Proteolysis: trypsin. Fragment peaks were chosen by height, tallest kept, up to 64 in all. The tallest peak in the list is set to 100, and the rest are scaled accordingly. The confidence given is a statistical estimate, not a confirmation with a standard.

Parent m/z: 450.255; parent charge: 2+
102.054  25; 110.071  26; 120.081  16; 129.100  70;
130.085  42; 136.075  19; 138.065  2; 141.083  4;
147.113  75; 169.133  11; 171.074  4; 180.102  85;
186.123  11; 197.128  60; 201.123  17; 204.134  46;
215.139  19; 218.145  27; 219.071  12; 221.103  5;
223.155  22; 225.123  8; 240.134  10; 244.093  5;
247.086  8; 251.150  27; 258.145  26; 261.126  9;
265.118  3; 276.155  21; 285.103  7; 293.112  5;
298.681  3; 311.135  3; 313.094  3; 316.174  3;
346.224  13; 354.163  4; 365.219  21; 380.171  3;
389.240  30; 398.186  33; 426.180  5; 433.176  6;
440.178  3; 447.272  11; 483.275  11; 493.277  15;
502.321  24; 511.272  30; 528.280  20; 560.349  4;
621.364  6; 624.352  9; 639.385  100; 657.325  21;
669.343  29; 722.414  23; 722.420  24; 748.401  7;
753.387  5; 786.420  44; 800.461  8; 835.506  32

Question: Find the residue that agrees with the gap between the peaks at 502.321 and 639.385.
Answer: The spacing comes out at 137.064. That corresponds to histidine (H), residue mass 137.059.

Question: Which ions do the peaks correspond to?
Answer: 147.113 = y1, 276.155 = y2, 389.240 = y3, 502.321 = y4, 639.385 = y5, 786.420 = y6, 261.126 = b2, 398.186 = b3, 511.272 = b4, 624.352 = b5, 753.387 = b6, 130.085 = y1-NH3, 258.145 = y2-H2O, 621.364 = y5-H2O, 722.420 = y6-CH4SO, 197.128 = b2-CH4SO, 380.171 = b3-H2O, 447.272 = b4-CH4SO, 483.275 = a4, 493.277 = internal-HIIE, 102.054 = imm(E), 110.071 = imm(H)

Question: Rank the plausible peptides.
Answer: LM[Oxidation]HIIEK (99%)

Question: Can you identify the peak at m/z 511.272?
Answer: The signal at m/z 511.272 corresponds to b4, namely the first 4 residues (LMHI), charge 1+.